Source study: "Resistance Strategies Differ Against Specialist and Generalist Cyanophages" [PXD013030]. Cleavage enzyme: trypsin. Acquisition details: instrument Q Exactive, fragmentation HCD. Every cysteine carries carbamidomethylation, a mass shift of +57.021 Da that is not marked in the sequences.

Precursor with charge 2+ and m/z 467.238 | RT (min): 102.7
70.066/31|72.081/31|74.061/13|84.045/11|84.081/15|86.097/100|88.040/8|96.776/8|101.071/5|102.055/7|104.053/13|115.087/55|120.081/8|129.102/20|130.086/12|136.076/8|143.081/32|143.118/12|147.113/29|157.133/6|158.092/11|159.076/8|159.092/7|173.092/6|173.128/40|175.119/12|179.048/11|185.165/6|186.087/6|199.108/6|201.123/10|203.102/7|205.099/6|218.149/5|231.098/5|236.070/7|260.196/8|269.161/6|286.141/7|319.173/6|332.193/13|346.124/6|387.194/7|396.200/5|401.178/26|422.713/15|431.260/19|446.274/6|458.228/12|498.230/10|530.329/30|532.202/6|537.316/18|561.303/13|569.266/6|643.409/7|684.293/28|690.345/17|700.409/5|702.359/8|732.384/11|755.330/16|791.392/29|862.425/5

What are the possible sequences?
- AATEDWIK: confident, 99%

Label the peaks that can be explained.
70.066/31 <unassigned>|72.081/31 <unassigned>|74.061/13 <Imm-T>|84.045/11 <Imm-E-H2O>|84.081/15 <Imm-K-NH3>|86.097/100 <Imm-L/I>|88.040/8 <Imm-D>|96.776/8 <unassigned>|101.071/5 <unassigned>|102.055/7 <Imm-E>|104.053/13 <unassigned>|115.087/55 <a_2>|120.081/8 <unassigned>|129.102/20 <y_1-H2O>|130.086/12 <y_1-NH3>|136.076/8 <unassigned>|143.081/32 <b_2>|143.118/12 <unassigned>|147.113/29 <y_1>|157.133/6 <unassigned>|158.092/11 <unassigned>|159.076/8 <unassigned>|159.092/7 <Imm-W>|173.092/6 <unassigned>|173.128/40 <unassigned>|175.119/12 <unassigned>|179.048/11 <unassigned>|185.165/6 <unassigned>|186.087/6 <unassigned>|199.108/6 <unassigned>|201.123/10 <unassigned>|203.102/7 <unassigned>|205.099/6 <unassigned>|218.149/5 <unassigned>|231.098/5 <unassigned>|236.070/7 <unassigned>|260.196/8 <y_2>|269.161/6 <unassigned>|286.141/7 <unassigned>|319.173/6 <unassigned>|332.193/13 <unassigned>|346.124/6 <int TED>|387.194/7 <y_6-H2O 2+>|396.200/5 <y_6 2+>|401.178/26 <unassigned>|422.713/15 <y_7-H2O 2+>|431.260/19 <unassigned>|446.274/6 <y_3>|458.228/12 <p-H2O 2+>|498.230/10 <unassigned>|530.329/30 <unassigned>|532.202/6 <int TEDW>|537.316/18 <unassigned>|561.303/13 <y_4>|569.266/6 <unassigned>|643.409/7 <unassigned>|684.293/28 <unassigned>|690.345/17 <y_5>|700.409/5 <unassigned>|702.359/8 <unassigned>|732.384/11 <unassigned>|755.330/16 <unassigned>|791.392/29 <y_6>|862.425/5 <y_7>

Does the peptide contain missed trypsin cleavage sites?
None.